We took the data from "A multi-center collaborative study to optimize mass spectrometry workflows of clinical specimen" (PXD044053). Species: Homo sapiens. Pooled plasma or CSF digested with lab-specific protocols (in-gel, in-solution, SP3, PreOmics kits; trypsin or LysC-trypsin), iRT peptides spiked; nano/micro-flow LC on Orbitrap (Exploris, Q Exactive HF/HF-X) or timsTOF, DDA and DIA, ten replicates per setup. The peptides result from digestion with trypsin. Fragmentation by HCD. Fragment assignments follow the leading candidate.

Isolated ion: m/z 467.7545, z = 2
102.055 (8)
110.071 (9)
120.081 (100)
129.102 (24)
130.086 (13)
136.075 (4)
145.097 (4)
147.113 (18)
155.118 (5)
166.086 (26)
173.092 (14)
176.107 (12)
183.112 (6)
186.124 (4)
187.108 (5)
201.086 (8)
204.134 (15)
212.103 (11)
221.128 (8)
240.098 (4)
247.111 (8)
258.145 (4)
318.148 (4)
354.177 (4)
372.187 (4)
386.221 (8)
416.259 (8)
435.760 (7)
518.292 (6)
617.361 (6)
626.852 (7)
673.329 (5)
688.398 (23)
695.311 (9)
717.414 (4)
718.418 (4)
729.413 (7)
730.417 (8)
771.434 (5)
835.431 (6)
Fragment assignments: 147.113 = y1 +K | 204.134 = y2 +G | 518.292 = y5 +NSI | 617.361 = y6 +V | 688.398 = y7 +A | 835.431 = y8 +M[Oxidation] | 247.111 = b2 +VM[Oxidation] | 318.148 = b3 +A | 129.102 = y1-H2O | 130.086 = y1-NH3 | 186.124 = y2-H2O | 187.108 = y2-NH3 | 771.434 = y8-CH4SO | 183.112 = b2-CH4SO | 258.145 = internal-SIG | 372.187 = internal-AVNS
Assignment: VM[Oxidation]AVNSIGK
Chance of being right: 99%
Calculated mass: 933.4954 Da
Mass error: -1.0 ppm
Share of listed intensity explained: 35%
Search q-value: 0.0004
Protein: Neuronal cell adhesion molecule (NRCAM, Q92823)
Order taken from the database: N5-I7